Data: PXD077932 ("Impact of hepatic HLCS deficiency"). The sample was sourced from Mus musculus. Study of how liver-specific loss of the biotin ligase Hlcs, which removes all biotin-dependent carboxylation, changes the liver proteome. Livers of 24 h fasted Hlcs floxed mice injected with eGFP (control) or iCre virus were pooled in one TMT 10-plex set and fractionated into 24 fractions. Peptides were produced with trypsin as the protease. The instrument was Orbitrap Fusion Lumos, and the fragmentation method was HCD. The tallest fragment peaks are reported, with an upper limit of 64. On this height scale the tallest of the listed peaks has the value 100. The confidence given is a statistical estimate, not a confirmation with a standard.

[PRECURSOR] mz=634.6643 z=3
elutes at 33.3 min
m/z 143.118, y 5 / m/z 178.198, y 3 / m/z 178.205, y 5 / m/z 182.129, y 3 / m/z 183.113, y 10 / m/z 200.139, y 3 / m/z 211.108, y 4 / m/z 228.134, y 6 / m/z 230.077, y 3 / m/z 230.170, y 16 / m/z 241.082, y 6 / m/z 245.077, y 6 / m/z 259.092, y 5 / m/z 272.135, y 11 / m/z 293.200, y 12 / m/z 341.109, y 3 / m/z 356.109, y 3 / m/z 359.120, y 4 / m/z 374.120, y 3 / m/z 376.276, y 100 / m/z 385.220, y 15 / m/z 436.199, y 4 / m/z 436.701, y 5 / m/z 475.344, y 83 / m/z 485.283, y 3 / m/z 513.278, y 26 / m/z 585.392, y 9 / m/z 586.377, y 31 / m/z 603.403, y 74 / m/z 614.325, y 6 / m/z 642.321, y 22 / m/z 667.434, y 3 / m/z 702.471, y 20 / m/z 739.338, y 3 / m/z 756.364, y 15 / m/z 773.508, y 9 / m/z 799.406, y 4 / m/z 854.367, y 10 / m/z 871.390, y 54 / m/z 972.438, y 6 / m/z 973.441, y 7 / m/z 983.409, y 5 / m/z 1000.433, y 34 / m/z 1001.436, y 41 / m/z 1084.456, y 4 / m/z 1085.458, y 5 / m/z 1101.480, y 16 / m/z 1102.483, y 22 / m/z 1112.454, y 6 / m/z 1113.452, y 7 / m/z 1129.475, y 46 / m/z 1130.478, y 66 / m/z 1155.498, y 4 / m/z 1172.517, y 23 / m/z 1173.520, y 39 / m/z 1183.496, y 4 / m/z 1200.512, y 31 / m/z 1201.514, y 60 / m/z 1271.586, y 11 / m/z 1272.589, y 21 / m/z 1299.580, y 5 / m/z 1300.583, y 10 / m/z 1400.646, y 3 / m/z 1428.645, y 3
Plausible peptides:
* RDIQENDEEAVQVK(tmt)	0.99
Explained intensity: 75% | Cleavages seen: 12 of 13 | Protein: 26S proteasome non-ATPase regulatory subunit 11 (Psmd11, Q8BG32) | Protein's organism: Mus musculus | Order not fixed by the main ion series: R1-D2
Peak assignments:
m/z 143.118, y 5, label unknown / m/z 178.198, y 3, label unknown / m/z 178.205, y 5, label unknown / m/z 182.129, y 3, label unknown / m/z 183.113, y 10, label unknown / m/z 200.139, y 3, label internal-VQ-CO / m/z 211.108, y 4, label unknown / m/z 228.134, y 6, label internal-VQ / m/z 230.077, y 3, label internal-ND / m/z 230.170, y 16, label intact tag / m/z 241.082, y 6, label internal-EE-H2O / m/z 245.077, y 6, label internal-DE / m/z 259.092, y 5, label internal-EE / m/z 272.135, y 11, label b2 / m/z 293.200, y 12, label unknown / m/z 341.109, y 3, label internal-END-H2O / m/z 356.109, y 3, label internal-DEE-H2O / m/z 359.120, y 4, label internal-END / m/z 374.120, y 3, label internal-DEE / m/z 376.276, y 100, label y1 / m/z 385.220, y 15, label b3 / m/z 436.199, y 4, label b7^2 / m/z 436.701, y 5, label unknown / m/z 475.344, y 83, label y2 / m/z 485.283, y 3, label a4 / m/z 513.278, y 26, label b4 / m/z 585.392, y 9, label y3-H2O / m/z 586.377, y 31, label y3-NH3 / m/z 603.403, y 74, label y3 / m/z 614.325, y 6, label a5 / m/z 642.321, y 22, label b5 / m/z 667.434, y 3, label unknown / m/z 702.471, y 20, label y4 / m/z 739.338, y 3, label b6-NH3 / m/z 756.364, y 15, label b6 / m/z 773.508, y 9, label y5 / m/z 799.406, y 4, label unknown / m/z 854.367, y 10, label b7-NH3 / m/z 871.390, y 54, label b7 / m/z 972.438, y 6, label a8 / m/z 973.441, y 7, label unknown / m/z 983.409, y 5, label b8-NH3 / m/z 1000.433, y 34, label b8 / m/z 1001.436, y 41, label b8 isotope / m/z 1084.456, y 4, label unknown / m/z 1085.458, y 5, label unknown / m/z 1101.480, y 16, label a9 / m/z 1102.483, y 22, label a9 isotope / m/z 1112.454, y 6, label b9-NH3 / m/z 1113.452, y 7, label b9-NH3 isotope / m/z 1129.475, y 46, label b9 / m/z 1130.478, y 66, label unknown / m/z 1155.498, y 4, label unknown / m/z 1172.517, y 23, label a10 / m/z 1173.520, y 39, label unknown / m/z 1183.496, y 4, label b10-NH3 / m/z 1200.512, y 31, label b10 / m/z 1201.514, y 60, label unknown / m/z 1271.586, y 11, label a11 / m/z 1272.589, y 21, label unknown / m/z 1299.580, y 5, label b11 / m/z 1300.583, y 10, label unknown / m/z 1400.646, y 3, label unknown / m/z 1428.645, y 3, label unknown